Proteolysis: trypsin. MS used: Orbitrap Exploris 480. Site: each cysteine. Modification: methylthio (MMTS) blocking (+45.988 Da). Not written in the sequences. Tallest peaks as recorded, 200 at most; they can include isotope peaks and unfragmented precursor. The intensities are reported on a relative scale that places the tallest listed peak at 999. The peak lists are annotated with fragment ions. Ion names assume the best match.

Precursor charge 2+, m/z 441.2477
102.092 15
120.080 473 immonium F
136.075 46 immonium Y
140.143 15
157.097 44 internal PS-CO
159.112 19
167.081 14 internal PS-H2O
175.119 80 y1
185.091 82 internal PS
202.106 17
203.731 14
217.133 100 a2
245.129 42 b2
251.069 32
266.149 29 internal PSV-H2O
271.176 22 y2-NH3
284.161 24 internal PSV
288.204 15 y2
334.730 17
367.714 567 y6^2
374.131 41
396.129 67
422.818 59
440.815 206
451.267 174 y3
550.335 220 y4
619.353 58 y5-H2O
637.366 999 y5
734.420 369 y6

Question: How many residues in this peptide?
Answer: Number of residues: 7.

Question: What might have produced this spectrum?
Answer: FPSVYLR (confident)

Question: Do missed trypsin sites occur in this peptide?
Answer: Count: 0.